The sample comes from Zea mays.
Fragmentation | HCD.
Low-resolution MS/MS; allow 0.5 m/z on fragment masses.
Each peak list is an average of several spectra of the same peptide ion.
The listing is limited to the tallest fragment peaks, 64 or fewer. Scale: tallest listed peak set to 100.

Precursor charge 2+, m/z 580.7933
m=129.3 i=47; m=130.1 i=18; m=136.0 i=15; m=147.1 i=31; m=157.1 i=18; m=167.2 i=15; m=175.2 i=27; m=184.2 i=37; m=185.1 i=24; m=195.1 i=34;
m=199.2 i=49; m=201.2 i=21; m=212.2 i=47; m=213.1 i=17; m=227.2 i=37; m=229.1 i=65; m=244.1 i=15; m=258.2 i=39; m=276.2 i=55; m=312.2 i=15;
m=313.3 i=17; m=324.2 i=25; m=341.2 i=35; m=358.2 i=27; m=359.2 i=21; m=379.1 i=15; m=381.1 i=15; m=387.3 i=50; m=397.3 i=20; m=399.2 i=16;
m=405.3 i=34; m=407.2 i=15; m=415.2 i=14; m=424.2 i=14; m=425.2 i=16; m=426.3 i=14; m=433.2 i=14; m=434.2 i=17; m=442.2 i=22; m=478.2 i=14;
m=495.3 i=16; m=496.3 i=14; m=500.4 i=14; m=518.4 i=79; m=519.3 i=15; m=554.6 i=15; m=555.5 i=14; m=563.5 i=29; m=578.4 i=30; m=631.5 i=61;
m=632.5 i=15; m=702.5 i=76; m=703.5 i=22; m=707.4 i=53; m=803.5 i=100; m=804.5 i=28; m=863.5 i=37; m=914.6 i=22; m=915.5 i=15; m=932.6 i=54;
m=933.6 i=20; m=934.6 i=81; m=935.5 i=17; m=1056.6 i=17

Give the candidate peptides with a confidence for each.
NNETAILEEK
Confidence: confident

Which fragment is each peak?
147.1 y1, 201.2 a2, 212.2 b2-NH3, 229.1 b2, 276.2 y2, 341.2 b3-NH3, 358.2 b3, 405.3 y3, 442.2 b4-NH3, 500.4 y4-H2O, 518.4 y4, 519.3 y4 isotope, 631.5 y5, 632.5 y5 isotope, 702.5 y6, 703.5 y6 isotope, 803.5 y7, 804.5 y7 isotope, 914.6 y8-H2O, 932.6 y8, 933.6 y8 isotope

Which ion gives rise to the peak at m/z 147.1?
Ion y1 is the peak at m/z 147.1: the last residue (K), charge 1+.

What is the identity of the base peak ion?
You are looking at y7 at m/z 803.5, which corresponds to the last 7 residues (TAILEEK), charge 1+.

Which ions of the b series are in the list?
b2 and b3.